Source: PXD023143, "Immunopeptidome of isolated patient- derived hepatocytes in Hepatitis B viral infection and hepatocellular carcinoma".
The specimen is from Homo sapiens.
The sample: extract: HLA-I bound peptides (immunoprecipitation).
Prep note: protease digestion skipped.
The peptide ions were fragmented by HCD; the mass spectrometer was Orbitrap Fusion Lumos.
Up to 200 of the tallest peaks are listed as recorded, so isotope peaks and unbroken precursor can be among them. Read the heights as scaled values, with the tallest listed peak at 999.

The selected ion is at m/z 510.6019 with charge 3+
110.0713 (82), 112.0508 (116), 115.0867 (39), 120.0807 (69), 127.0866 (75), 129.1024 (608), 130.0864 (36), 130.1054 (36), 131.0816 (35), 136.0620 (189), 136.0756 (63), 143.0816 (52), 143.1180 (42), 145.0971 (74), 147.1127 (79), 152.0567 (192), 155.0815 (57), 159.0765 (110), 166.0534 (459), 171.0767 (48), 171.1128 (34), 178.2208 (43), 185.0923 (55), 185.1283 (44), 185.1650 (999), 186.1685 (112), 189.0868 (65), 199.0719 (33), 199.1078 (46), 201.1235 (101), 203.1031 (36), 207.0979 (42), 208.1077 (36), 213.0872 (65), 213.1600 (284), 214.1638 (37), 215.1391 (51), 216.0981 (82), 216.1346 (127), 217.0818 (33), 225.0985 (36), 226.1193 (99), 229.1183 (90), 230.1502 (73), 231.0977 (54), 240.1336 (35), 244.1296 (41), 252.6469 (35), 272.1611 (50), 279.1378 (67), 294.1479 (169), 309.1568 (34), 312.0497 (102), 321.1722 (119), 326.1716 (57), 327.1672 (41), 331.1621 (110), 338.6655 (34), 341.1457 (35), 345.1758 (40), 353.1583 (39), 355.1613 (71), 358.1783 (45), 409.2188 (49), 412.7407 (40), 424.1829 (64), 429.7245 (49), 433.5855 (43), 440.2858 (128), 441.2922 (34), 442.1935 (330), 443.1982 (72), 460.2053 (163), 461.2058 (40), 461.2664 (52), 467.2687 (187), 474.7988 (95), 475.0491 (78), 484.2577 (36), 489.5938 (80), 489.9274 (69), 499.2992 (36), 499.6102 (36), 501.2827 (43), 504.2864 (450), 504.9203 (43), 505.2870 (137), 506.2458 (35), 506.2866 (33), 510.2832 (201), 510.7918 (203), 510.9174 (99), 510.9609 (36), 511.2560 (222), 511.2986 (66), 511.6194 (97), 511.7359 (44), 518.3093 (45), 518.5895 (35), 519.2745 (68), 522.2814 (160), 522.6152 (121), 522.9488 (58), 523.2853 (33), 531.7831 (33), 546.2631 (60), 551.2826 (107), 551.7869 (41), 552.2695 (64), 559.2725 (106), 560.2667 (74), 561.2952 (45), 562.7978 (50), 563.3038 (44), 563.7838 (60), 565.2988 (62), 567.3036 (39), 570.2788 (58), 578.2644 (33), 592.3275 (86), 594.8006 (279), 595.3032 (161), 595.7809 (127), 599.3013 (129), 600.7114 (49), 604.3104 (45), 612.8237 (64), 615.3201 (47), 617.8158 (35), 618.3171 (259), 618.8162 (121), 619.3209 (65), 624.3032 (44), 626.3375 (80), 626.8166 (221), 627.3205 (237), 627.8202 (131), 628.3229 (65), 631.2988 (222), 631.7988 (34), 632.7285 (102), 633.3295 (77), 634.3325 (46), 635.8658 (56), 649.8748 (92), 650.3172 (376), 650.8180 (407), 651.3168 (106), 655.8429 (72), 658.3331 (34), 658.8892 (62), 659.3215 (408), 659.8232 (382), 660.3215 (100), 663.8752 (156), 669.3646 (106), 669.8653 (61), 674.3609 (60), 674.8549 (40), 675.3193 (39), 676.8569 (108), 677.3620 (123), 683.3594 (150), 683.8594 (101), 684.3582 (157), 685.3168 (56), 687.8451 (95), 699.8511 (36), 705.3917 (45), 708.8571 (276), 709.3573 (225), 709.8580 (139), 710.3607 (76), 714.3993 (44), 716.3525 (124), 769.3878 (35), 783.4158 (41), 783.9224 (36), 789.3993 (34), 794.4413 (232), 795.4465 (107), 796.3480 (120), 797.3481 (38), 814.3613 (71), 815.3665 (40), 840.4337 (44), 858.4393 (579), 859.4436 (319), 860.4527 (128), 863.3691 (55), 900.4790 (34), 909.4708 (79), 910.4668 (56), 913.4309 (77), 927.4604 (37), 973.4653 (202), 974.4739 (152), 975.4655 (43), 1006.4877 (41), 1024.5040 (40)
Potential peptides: {"IVESKDPQEPIM(+15.99)K": "99%"}
Theoretical neutral mass: 1528.7807 Da | Intensity explained: 48% | Bond coverage: 10 of 12 | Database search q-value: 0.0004 | Protein: Delta-1-pyrroline-5-carboxylate dehydrogenase, mitochondrial (ALDH4A1, P30038) | Protein positions: 433-445 | Organism: Homo sapiens | Order not shown by the fragments: P7-Q8, P10-I11
Matched peaks:
mz,ion
185.17,a2
129.10,y1-18
858.44,y7
504.29,y4
659.32,y11(2+)
650.82,y11-18(2+) 13C
659.82,y11(2+) 13C
650.32,y11-18(2+)
859.44,y7 13C
213.16,b2
594.80,y10(2+)
708.86,y12(2+)
627.32,y11-64(2+)
794.44,y7-64
709.36,y12(2+) 13C
973.47,y8
294.15,y2
460.21,int(ESKD)
595.30,y10(2+) 13C
974.47,y8 13C
709.86,y12(2+) 13C2
505.29,y4 13C
627.82,y11-64(2+) 13C
860.45,y7 13C2
440.29,y4-64
677.36,y12-64(2+) 13C
186.17,a2 13C
331.16,int(SKD)
676.86,y12-64(2+)
551.28,y9(2+)
795.45,y7-64 13C
651.32,y11-18(2+) 13C2
660.32,y11(2+) 13C2
909.47,y8-64
147.11,y1
633.33,y5
710.36,y12(2+) 13C3
230.15,y2-64
355.16,int(PQE)
628.32,y11-64(2+) 13C2
565.30,int(PQEPI)
910.47,y8-64 13C
562.80,y10-64(2+)
429.72,y7(2+)
615.32,y5-18
634.33,y5 13C
358.18,int(PIM(+15.99))
563.30,y10-64(2+) 13C
840.43,y7-18
504.92,parent-17(3+)
244.13,y4-17(2+)
327.17,int(ESK-18)
551.79,y9(2+) 13C
461.21,int(ESKD) 13C
345.18,int(ESK)
214.16,b2 13C
699.85,y12-18(2+)
130.11,y1-18 13C
130.09,y1-17
252.65,y4(2+)
341.15,int(DPQ)
441.29,y4-64 13C
506.29,y4 13C2